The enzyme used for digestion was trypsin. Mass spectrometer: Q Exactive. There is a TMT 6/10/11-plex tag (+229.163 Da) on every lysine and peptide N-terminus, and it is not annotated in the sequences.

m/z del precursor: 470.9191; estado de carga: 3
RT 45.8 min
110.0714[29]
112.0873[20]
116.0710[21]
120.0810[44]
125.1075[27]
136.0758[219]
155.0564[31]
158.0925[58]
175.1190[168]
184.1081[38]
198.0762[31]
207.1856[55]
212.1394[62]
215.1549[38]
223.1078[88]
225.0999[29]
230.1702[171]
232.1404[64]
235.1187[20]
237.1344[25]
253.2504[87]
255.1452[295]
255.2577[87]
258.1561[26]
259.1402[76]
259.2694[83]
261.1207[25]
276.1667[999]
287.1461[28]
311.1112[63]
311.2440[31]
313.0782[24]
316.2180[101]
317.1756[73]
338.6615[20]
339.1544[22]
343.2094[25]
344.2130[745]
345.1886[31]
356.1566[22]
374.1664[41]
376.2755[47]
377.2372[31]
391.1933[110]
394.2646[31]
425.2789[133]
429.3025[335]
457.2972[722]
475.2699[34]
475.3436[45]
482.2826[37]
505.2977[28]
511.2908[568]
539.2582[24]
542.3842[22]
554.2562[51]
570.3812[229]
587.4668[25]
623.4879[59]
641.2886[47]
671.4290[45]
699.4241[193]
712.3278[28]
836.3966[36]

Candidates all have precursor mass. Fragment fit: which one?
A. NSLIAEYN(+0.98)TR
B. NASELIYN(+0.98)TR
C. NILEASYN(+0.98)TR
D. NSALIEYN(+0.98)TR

The peptide is NILEASYN(+0.98)TR (C).

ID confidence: confident, 99%
Annotation: 112.09: imm(R-NH3), 136.08: imm(Y), 158.09: y1-NH3, 175.12: y1, 230.17: intact tag, 258.16: y2-H2O, 259.14: y2-NH3, 276.17: y2, 316.22: a1, 344.21: b1, 374.17: y3-NH3, 391.19: y3, 429.30: a2, 457.30: b2, 542.38: a3, 554.26: y4, 570.38: b3, 641.29: y5, 671.43: a4, 699.42: b4, 712.33: y6